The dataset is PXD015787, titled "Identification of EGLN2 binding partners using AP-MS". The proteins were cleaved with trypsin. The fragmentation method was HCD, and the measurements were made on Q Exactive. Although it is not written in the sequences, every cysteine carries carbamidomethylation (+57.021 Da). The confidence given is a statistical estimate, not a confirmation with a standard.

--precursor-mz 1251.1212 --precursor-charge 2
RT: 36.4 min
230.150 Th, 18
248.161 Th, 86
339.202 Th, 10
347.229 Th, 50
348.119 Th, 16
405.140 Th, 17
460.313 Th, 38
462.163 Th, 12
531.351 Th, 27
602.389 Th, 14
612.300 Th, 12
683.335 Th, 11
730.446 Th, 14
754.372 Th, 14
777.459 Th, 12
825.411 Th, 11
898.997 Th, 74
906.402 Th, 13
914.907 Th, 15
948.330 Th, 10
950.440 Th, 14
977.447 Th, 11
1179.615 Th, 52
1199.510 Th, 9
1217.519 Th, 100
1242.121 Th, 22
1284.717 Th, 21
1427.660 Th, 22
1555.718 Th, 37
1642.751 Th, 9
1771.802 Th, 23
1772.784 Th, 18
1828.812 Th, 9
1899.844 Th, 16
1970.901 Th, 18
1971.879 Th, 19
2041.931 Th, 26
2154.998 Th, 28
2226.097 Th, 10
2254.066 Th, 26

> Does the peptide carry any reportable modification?
Yes. Mods: formylation on the N-terminus.

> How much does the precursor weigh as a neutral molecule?
2500.228 Da = 2 × (m/z − 1.00728).

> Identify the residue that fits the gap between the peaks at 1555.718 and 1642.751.
Taking the difference yields 87.033, in agreement with serine (S), residue mass 87.032.

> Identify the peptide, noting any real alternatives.
(fo)-DGFGGQDGGELRPLQSEGAAALVTK
Probability: 85%

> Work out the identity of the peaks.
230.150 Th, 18 [y2-H2O]
248.161 Th, 86 [y2]
339.202 Th, 10 [internal PLQ]
347.229 Th, 50 [y3]
348.119 Th, 16 [b3]
405.140 Th, 17 [b4]
460.313 Th, 38 [y4]
462.163 Th, 12 [b5]
531.351 Th, 27 [y5]
602.389 Th, 14 [y6]
612.300 Th, 12 [internal PLQSEG]
683.335 Th, 11 [unknown]
730.446 Th, 14 [y8]
754.372 Th, 14 [unknown]
777.459 Th, 12 [y15^2]
825.411 Th, 11 [unknown]
898.997 Th, 74 [y18^2]
906.402 Th, 13 [b18-NH3^2]
914.907 Th, 15 [b18^2]
948.330 Th, 10 [b10]
950.440 Th, 14 [unknown]
977.447 Th, 11 [unknown]
1179.615 Th, 52 [y24^2]
1199.510 Th, 9 [b12-H2O]
1217.519 Th, 100 [b12]
1242.121 Th, 22 [parent-H2O^2]
1284.717 Th, 21 [y13]
1427.660 Th, 22 [b14]
1555.718 Th, 37 [b15]
1642.751 Th, 9 [b16]
1771.802 Th, 23 [b17]
1772.784 Th, 18 [unknown]
1828.812 Th, 9 [b18]
1899.844 Th, 16 [b19]
1970.901 Th, 18 [b20]
1971.879 Th, 19 [unknown]
2041.931 Th, 26 [b21]
2154.998 Th, 28 [b22]
2226.097 Th, 10 [unknown]
2254.066 Th, 26 [b23]

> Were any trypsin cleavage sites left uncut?
Count: 0.

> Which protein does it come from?
Prolyl hydroxylase EGLN2 (EGLN2, Q96KS0), residues 78 to 102.